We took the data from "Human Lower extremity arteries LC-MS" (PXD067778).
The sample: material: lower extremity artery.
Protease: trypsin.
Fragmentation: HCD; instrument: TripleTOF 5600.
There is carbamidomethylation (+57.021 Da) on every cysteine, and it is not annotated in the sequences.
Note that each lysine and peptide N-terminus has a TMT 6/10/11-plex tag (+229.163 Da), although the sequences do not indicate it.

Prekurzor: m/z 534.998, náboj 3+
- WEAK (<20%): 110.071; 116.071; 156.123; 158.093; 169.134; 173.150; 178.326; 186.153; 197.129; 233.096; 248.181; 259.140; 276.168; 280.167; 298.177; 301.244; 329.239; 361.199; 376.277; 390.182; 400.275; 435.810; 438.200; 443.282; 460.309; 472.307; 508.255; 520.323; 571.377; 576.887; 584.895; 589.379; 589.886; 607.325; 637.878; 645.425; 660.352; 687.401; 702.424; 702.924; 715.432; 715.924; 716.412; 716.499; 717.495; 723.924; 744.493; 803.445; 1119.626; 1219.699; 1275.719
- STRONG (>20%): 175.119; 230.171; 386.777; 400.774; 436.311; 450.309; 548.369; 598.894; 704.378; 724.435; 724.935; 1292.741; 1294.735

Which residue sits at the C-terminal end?
R, arginine.

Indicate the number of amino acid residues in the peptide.
10 residues long.

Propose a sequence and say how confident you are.
VNKVPVTMTR (confident)

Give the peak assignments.
175.12 [y1]; 276.17 [y2]; 508.26 [y4]; 607.33 [y5]; 704.38 [y6]; 803.45 [y7]; 637.88 [y9++]; 329.24 [b1]; 443.28 [b2]; 400.77 [b3++]; 450.31 [b4++]; 548.37 [b6++]; 598.89 [b7++]; 158.09 [y1-NH3]; 259.14 [y2-NH3]; 390.18 [y3-NH3]; 589.89 [b7-H2O++]; 301.24 [a1]; 280.17 [PVT-H2O internal]; 298.18 [PVT internal]; 571.38 [NKV internal]; 230.17 [whole tag]

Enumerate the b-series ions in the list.
b1, b2, b3, b4, b6 and b7.